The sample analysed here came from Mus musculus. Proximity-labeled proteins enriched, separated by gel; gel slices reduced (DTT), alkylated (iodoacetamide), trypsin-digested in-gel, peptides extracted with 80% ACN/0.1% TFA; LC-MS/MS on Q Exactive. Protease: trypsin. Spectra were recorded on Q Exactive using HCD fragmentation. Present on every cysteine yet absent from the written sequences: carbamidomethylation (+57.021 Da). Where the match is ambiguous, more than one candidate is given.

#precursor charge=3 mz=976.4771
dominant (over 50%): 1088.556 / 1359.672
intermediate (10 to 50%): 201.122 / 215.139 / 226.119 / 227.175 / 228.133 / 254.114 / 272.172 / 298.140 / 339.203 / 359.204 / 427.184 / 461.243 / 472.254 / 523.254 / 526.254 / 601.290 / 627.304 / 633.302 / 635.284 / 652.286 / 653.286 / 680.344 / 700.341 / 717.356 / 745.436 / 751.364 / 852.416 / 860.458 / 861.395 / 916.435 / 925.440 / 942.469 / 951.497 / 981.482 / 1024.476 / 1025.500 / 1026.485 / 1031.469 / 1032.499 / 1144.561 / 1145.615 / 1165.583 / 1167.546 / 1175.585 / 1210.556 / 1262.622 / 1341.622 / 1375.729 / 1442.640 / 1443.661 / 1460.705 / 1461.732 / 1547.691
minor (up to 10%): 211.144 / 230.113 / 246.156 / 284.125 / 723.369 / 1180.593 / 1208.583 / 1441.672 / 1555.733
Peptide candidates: {"ALGDNFVPQPAEEVTPSSPMDAWILSR": 0.90}
Molecular formula: C130H199N33O42S
Theoretical neutral mass: 2926.4171 Da
Share of listed intensity explained: 37%
Bonds covered: 9 of 26
Source protein: Valine--tRNA ligase, mitochondrial (Vars2, Q3U2A8)
Location: 760-786
Precursor neutral mass: 2926.409 Da
Residues the ladder does not order: A1-V7, P8-Q9, P10-V14, P19-M20, A22-R27
Peak identities: 298.140 (internal PAE), 427.184 (internal PAEE), 472.254 (internal FVPQ), 523.254 (internal PQPAE), 526.254 (internal PAEEV), 680.344 (y12++), 717.356 (b7), 745.436 (y6), 860.458 (y7), 925.440 (b9-NH3), 942.469 (b9), 1088.556 (y9), 1175.585 (y10), 1262.622 (y11), 1359.672 (y12), 1460.705 (y13)